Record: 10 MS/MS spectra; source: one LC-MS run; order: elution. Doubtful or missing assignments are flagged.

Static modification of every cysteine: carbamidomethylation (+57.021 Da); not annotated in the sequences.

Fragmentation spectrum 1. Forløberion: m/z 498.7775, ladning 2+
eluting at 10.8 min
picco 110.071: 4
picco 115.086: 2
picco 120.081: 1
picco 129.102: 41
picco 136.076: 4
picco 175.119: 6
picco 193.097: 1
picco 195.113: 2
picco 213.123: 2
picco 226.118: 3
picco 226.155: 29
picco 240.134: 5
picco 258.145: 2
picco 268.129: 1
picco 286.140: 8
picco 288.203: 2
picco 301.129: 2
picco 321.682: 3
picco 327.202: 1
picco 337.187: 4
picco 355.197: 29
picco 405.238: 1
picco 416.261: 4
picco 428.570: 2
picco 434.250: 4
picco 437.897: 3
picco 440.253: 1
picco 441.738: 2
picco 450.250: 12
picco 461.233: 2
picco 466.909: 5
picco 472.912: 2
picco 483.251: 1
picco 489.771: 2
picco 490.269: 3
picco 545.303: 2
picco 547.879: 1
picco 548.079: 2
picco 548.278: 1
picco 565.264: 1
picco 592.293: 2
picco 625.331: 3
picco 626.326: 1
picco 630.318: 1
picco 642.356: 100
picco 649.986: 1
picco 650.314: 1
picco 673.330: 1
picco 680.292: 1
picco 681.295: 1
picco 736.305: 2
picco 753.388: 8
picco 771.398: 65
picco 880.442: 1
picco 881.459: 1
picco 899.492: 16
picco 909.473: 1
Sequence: PKEPEQLR
Est. probability: 0.99
Modifications: none; Chemical formula: C43H73N13O14; Specificity: one end was not made by the enzyme; Order not fixed by the main ion series: none
Fragment assignments: {"y1": 175.119, "b2": 226.155, "internal KE-H2O": 240.134, "internal KE": 258.145, "y2": 288.203, "y5^2+": 321.682, "a3": 327.202, "b3-H2O": 337.187, "b3": 355.197, "y3": 416.261, "y7-NH3^2+": 441.738, "y7^2+": 450.250, "prec-H2O^2+": 489.771, "y4": 545.303, "y5-NH3": 625.331, "y5": 642.356, "y6-H2O": 753.388, "y6": 771.398, "y7": 899.492}

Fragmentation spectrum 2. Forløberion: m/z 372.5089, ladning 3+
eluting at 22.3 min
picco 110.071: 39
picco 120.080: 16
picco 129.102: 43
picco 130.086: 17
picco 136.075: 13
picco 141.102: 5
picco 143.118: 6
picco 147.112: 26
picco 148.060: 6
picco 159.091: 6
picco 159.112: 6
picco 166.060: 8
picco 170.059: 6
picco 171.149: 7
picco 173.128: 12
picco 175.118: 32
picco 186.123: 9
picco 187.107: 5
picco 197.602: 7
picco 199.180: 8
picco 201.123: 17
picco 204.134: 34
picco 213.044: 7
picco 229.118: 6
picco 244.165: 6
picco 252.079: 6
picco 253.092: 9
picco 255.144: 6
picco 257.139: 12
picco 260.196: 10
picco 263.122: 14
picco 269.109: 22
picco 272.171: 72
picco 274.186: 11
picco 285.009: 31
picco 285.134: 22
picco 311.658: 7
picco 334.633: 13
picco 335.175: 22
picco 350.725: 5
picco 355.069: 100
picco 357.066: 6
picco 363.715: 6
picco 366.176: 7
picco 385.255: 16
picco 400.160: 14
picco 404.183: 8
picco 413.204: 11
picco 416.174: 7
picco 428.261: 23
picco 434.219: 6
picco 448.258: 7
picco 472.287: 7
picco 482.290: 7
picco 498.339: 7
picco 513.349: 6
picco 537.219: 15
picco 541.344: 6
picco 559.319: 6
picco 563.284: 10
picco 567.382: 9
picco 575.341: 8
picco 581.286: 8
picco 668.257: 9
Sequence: MHFHDIMGK
Est. probability: 0.99
Modifications: none; Chemical formula: C49H74N14O12S2; Specificity: one end was not made by the enzyme; Order not fixed by the main ion series: M1-H2
Fragment assignments: {"imm(H)": 110.071, "imm(F)": 120.080, "y1-H2O": 129.102, "y1-NH3": 130.086, "y1": 147.112, "y2-H2O": 186.123, "y2-NH3": 187.107, "y2": 204.134, "b2": 269.109, "b5^2+": 334.633, "y3": 335.175, "internal HDI": 366.176, "internal FHD": 400.160, "b3": 416.174, "y4": 448.258, "internal HFHD": 537.219, "y5": 563.284, "b5": 668.257}

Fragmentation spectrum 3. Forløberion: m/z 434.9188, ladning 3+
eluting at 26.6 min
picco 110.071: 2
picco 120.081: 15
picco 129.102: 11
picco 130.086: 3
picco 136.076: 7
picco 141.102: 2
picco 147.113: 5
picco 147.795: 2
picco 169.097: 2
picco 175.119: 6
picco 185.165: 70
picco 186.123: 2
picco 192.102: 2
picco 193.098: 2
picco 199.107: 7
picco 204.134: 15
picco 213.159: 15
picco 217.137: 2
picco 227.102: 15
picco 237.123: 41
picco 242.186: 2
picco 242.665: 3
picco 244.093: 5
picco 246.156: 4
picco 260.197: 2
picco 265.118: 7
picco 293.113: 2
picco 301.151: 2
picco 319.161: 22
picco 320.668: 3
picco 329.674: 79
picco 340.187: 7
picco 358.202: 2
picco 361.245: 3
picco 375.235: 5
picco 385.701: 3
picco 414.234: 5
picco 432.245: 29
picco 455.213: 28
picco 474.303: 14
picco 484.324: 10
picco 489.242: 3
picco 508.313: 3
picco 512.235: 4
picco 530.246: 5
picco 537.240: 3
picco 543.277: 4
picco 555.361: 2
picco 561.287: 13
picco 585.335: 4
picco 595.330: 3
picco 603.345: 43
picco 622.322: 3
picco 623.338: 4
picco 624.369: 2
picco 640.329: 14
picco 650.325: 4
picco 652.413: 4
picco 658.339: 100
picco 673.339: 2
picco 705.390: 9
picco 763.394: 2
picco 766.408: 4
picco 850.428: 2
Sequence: no peptide assigned

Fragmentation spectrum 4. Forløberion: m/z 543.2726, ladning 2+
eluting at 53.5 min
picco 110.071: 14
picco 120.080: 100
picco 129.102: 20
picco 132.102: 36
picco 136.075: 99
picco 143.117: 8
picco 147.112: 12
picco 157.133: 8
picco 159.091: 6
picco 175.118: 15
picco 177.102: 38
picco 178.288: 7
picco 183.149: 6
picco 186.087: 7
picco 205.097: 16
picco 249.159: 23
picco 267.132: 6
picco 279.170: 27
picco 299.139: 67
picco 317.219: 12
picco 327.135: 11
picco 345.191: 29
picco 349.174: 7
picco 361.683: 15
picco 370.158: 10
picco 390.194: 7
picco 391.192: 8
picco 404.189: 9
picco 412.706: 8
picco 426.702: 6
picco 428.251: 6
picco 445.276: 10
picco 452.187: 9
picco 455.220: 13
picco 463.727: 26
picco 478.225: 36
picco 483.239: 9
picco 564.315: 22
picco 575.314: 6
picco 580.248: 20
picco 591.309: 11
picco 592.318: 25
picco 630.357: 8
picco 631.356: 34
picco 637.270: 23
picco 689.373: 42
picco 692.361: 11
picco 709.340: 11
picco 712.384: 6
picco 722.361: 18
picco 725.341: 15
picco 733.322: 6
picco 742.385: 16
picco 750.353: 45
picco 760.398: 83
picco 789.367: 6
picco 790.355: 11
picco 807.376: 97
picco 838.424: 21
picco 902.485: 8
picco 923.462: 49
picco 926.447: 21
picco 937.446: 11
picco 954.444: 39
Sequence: ANEHQGIGFL
Est. probability: 0.99
Modifications: none; Chemical formula: C48H72N14O15; Specificity: one end was not made by the enzyme; Order not fixed by the main ion series: A1-N2, E3-H4
Fragment assignments: {"imm(H)": 110.071, "imm(F)": 120.080, "y1": 132.102, "b2": 186.087, "y2": 279.170, "b8^2+": 404.189, "b4": 452.187, "b5": 580.248, "b6": 637.270, "a7": 722.361, "b7-NH3": 733.322, "b7": 750.353, "b8-H2O": 789.367, "b8-NH3": 790.355, "b8": 807.376, "a9": 926.447, "b9": 954.444}

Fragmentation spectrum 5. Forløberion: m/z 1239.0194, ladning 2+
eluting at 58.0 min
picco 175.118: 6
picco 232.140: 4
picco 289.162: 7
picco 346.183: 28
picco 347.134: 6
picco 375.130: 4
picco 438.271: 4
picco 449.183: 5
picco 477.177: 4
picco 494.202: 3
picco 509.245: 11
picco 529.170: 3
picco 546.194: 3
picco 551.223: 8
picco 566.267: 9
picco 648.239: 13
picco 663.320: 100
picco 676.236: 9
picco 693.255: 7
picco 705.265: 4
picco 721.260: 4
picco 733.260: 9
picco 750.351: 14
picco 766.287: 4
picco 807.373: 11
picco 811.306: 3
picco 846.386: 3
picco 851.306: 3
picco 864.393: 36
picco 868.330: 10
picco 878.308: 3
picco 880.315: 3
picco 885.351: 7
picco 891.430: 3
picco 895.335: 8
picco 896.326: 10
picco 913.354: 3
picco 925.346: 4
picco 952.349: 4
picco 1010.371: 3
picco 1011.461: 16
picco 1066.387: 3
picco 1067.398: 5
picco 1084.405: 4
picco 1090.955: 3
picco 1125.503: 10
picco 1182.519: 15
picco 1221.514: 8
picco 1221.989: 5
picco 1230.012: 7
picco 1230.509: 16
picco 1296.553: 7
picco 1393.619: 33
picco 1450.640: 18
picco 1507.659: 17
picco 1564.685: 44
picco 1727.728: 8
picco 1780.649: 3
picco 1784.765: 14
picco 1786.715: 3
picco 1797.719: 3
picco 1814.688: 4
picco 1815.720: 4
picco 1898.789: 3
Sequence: GFGD(-18.01)GYNGYGGGPGGGNFGGSPGYGGGR
Est. probability: 0.80
Fragment assignments: {"y1": 175.118, "y2": 232.140, "y3": 289.162, "y4": 346.183, "internal GD(-18.01)GY": 375.130, "y5": 509.245, "y6": 566.267, "y7": 663.320, "b7-NH3": 676.236, "b7": 693.255, "b8-NH3": 733.260, "y8": 750.351, "y9": 807.373, "y10-H2O": 846.386, "y10": 864.393, "a9": 885.351, "b9-H2O": 895.335, "b9-NH3": 896.326, "b9": 913.354, "b10-H2O": 952.349, "b11-NH3": 1010.371, "y11": 1011.461, "b12-H2O": 1066.387, "b12": 1084.405, "y12": 1125.503, "y13": 1182.519, "prec-H2O^2+": 1230.012, "prec-NH3^2+": 1230.509, "y15": 1296.553, "y16": 1393.619, "y17": 1450.640, "y18": 1507.659, "y19": 1564.685, "y20": 1727.728, "y21": 1784.765, "a21": 1786.715, "b21": 1814.688, "y22": 1898.789}

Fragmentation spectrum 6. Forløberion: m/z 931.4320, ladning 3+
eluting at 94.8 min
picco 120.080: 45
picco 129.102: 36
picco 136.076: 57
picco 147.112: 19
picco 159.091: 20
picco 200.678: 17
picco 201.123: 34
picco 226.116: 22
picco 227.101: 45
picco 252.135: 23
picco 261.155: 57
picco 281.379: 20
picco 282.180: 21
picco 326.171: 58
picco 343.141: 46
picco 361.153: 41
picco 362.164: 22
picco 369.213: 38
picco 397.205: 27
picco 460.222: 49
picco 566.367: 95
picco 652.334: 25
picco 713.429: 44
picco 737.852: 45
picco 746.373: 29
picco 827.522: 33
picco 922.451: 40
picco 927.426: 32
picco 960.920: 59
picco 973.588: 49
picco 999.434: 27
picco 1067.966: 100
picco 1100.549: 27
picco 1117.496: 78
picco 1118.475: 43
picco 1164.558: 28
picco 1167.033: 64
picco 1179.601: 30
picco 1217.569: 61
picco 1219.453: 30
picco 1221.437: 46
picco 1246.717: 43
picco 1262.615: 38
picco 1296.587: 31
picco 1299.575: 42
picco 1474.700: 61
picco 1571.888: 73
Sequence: VTCVVVDVSEDDPDVHVSW(+31.99)FVDNK
Est. probability: 0.35
Fragment assignments: {"imm(F)": 120.080, "y1-H2O": 129.102, "y1": 147.112, "imm(W)": 159.091, "b2": 201.123, "y2": 261.155, "b3-H2O": 343.141, "b3": 361.153, "b4": 460.222, "y12^2+": 737.852, "y7": 927.426, "y16^2+": 960.920, "y18^2+": 1067.966, "y19^2+": 1117.496, "y20^2+": 1167.033, "y10": 1262.615, "y22^2+": 1296.587, "y12": 1474.700}

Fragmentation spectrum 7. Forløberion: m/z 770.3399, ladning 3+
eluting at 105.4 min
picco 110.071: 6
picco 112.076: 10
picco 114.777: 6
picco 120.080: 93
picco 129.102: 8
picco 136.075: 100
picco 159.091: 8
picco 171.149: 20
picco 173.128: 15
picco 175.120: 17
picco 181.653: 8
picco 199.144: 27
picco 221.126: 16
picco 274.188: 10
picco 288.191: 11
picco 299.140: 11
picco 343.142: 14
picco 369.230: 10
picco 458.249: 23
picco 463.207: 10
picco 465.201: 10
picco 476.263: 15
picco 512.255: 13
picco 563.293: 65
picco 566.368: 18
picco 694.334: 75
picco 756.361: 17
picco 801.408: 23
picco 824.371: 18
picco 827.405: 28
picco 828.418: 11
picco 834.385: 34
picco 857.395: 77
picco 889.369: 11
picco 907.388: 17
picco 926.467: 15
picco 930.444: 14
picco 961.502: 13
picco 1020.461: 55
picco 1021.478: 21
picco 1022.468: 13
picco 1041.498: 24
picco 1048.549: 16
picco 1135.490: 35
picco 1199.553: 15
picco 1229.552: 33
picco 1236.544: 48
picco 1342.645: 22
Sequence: LSCATSGFTFTDYYMSW(+15.99)VR selected as M+1
Est. probability: 0.99
Modifications: oxidation on W17; Chemical formula: C104H146N24O32S2; Order not fixed by the main ion series: L1-F8, T9-F10
Fragment assignments: {"imm(F)": 120.080, "imm(Y)": 136.075, "imm(W)": 159.091, "a2": 173.128, "y1": 175.120, "y2": 274.188, "b3-H2O": 343.142, "y3-H2O": 458.249, "internal TFTD": 465.201, "y3": 476.263, "y4": 563.293, "y5": 694.334, "b8": 824.371, "y6": 857.395, "b9-H2O": 907.388, "y7": 1020.461, "y8": 1135.490, "y9": 1236.544}

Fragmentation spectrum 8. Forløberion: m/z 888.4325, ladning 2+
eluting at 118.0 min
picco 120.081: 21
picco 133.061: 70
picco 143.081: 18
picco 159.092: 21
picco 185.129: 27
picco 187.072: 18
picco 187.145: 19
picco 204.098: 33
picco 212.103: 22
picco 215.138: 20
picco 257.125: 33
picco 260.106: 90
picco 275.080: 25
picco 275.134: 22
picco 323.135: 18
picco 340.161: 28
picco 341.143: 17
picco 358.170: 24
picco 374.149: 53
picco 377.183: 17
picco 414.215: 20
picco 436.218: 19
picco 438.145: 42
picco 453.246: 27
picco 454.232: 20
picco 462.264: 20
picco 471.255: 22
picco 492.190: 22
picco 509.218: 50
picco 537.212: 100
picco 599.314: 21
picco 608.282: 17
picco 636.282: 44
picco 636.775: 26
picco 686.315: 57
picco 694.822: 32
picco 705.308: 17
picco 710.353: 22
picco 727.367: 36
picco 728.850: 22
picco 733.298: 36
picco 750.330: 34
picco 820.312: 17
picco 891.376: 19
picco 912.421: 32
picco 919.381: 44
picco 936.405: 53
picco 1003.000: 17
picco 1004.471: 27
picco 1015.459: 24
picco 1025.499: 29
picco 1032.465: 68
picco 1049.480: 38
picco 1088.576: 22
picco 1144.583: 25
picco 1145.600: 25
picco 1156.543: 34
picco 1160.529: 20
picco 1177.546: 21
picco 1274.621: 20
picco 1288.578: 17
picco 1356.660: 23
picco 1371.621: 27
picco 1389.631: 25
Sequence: VCNYVNWIQQT(-18.01)IAAN
Est. probability: 0.90
Modifications: dehydration on T11; Chemical formula: C79H118N22O23S; Order not fixed by the main ion series: V1-C2, T11-I12
Fragment assignments: {"y1": 133.061, "internal AA": 143.081, "imm(W)": 159.092, "internal IA": 185.129, "y2-NH3": 187.072, "y2": 204.098, "internal QT(-18.01)": 212.103, "y3-H2O": 257.125, "b2": 260.106, "internal CN": 275.080, "y3": 275.134, "internal QQT(-18.01)": 340.161, "b3": 374.149, "internal NYV": 377.183, "internal NWI": 414.215, "internal CNY": 438.145, "y5-H2O": 453.246, "y5-NH3": 454.232, "y5": 471.255, "a4": 509.218, "b4": 537.212, "y6": 599.314, "a5": 608.282, "b5": 636.282, "y7-NH3": 710.353, "y7": 727.367, "b6-NH3": 733.298, "b6": 750.330, "b7-NH3": 919.381, "b7": 936.405, "b8-NH3": 1032.465, "b8": 1049.480, "b9": 1177.546, "b10-NH3": 1288.578, "b11-NH3": 1371.621}

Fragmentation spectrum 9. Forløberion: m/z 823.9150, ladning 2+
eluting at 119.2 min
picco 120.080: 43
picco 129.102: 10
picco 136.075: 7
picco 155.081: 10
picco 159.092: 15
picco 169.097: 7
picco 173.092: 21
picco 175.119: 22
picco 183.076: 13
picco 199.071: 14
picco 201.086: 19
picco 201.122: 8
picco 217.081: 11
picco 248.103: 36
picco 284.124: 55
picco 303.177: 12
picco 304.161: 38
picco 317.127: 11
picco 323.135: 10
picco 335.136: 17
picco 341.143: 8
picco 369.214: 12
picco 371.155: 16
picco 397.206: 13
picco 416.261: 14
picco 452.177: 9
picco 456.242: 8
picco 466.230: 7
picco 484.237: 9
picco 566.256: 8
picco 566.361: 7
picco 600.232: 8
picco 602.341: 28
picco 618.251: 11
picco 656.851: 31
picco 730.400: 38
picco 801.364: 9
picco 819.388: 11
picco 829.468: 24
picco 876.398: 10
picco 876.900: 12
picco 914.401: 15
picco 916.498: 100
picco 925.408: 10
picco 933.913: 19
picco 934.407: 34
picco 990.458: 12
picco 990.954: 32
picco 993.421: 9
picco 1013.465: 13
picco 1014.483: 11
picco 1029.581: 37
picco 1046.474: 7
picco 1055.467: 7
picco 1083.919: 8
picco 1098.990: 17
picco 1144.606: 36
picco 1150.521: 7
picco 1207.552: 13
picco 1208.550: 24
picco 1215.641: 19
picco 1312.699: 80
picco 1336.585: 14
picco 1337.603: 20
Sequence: (+43.01)-GFSPADISVQWLQR
Est. probability: 0.80
Fragment assignments: {"imm(F)": 120.080, "imm(W)": 159.092, "internal PA": 169.097, "y1": 175.119, "internal IS": 201.122, "b2": 248.103, "internal PAD": 284.124, "y2": 303.177, "b3-H2O": 317.127, "b3": 335.136, "internal SPAD": 371.155, "internal PADI": 397.206, "y3": 416.261, "internal PADIS": 484.237, "y4": 602.341, "b6": 618.251, "y11^2+": 656.851, "y5": 730.400, "y6": 829.468, "y7": 916.498, "y8": 1029.581, "y9": 1144.606, "y10": 1215.641, "y11": 1312.699}

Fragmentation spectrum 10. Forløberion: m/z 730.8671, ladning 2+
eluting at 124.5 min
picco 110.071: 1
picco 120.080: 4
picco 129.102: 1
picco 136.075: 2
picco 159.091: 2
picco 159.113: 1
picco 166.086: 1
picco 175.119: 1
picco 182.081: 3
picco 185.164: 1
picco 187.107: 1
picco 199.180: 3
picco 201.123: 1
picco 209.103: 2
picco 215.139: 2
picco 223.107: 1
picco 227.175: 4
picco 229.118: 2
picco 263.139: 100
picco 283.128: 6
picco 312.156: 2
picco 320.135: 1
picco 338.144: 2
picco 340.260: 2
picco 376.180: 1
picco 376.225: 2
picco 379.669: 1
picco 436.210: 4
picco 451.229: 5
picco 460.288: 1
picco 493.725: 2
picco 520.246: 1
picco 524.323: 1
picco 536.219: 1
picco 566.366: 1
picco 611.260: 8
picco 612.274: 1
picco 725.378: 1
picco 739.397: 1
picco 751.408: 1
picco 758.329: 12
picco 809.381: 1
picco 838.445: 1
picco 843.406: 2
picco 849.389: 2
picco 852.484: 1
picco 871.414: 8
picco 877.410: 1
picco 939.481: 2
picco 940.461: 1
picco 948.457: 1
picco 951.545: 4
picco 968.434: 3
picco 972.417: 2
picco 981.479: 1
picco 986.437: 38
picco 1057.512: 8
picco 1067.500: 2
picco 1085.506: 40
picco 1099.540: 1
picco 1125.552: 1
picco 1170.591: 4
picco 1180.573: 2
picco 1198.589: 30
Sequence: HAELCFLDVIPF
Est. probability: 0.99
Modifications: only the fixed ones; Chemical formula: C69H101N15O18S; Specificity: one end was not made by the enzyme; Order not fixed by the main ion series: H1-A2
Fragment assignments: {"imm(H)": 110.071, "imm(F)": 120.080, "y1": 166.086, "internal LD-CO": 201.123, "b2": 209.103, "internal LD": 229.118, "y2": 263.139, "b3-H2O": 320.135, "b3": 338.144, "y3": 376.225, "b6^2+": 379.669, "b7^2+": 436.210, "b4": 451.229, "b8^2+": 493.725, "internal CFLD": 536.219, "b5": 611.260, "b6": 758.329, "b7": 871.414, "b8-H2O": 968.434, "b8": 986.437, "a9": 1057.512, "b9-H2O": 1067.500, "b9": 1085.506, "a10": 1170.591, "b10-H2O": 1180.573, "b10": 1198.589}

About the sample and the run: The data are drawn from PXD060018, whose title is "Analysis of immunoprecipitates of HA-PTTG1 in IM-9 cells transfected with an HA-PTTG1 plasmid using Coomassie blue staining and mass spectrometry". Organism of origin: Homo sapiens. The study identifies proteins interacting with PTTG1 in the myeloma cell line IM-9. Experimental condition: strain: IM-9; material: cells; genotype: overexpression of HA-PTTG1; treatment: anti-HA immunoprecipitation (bait HA-PTTG1); extract: anti-HA agarose immunoprecipitate, SDS-PAGE gel bands. The proteins were cleaved with trypsin. Spectra from LTQ Orbitrap, fragmentation method HCD.